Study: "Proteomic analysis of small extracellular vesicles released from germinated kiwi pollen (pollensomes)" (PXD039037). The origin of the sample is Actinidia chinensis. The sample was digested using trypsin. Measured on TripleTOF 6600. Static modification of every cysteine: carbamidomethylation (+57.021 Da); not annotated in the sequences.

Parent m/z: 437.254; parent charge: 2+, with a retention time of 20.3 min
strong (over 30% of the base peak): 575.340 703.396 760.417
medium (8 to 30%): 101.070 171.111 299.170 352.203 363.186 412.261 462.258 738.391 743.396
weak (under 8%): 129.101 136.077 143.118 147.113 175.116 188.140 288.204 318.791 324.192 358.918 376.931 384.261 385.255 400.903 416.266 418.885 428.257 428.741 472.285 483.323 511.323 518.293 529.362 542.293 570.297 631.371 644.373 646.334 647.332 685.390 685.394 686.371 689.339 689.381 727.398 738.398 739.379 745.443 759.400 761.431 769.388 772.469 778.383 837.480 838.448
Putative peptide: LGQLVSEK (0.99)
Calculated monoisotopic mass: 872.4967 Da
Matched intensity: 72%
Cleavages seen: 6 of 7
Measured neutral mass: 872.493 Da
Fragment ions: 101.070 = immonium Q | 129.101 = y1-H2O | 143.118 = a2 | 147.113 = y1 | 171.111 = b2 | 299.170 = b3 | 352.203 = y6 2+ | 363.186 = y3 | 384.261 = a4 | 412.261 = b4 | 428.257 = precursor-H2O 2+ | 428.741 = precursor-NH3 2+ | 462.258 = y4 | 511.323 = b5 | 575.340 = y5 | 685.390 = y6-H2O | 686.371 = y6-NH3 | 703.396 = y6 | 727.398 = b7 | 743.396 = y7-NH3 | 760.417 = y7